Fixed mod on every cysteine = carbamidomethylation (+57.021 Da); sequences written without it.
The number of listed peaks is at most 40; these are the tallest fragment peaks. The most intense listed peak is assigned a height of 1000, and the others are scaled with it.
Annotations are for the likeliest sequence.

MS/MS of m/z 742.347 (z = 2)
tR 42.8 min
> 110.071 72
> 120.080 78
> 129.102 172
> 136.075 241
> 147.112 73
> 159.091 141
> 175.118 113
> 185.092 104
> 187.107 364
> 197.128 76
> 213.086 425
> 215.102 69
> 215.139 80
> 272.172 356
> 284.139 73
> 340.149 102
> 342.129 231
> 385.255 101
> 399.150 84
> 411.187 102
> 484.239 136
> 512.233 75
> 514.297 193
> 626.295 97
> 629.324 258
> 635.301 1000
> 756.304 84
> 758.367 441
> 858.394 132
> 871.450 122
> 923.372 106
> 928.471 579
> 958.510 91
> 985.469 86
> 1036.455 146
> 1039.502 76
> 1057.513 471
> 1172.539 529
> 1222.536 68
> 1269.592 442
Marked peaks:
- 175.118: y1
- 272.172: y2
- 385.255: y3
- 514.297: y4
- 629.324: y5
- 758.367: y6
- 871.450: y7
- 928.471: y8
- 1057.513: y9
- 1172.539: y10
- 1269.592: y11
- 635.301: y11^2
- 215.102: b2
- 1039.502: y9-18
- 626.295: y11-18^2
- 187.107: a2
- 185.092: int. PD-28
- 197.128: int. VP
- 213.086: int. PD
- 342.129: int. PDE
- 399.150: int. PDEG
- 512.233: int. PDEGL
Interpretation: DVPDEGLEDEIPR (firm, 99%)
Mods: none
Chemical formula: C62H98N16O26
Theoretical neutral mass: 1482.6838 Da
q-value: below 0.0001
Organism: Prevotella intermedia
Order not shown by the fragments: D1-V2

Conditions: Sample from Prevotella intermedia ATCC 25611 = DSM 20706. Conditions of this sample: strain: ATCC 25611. Enzyme used for proteolysis: trypsin. The instrument was Orbitrap Fusion Lumos.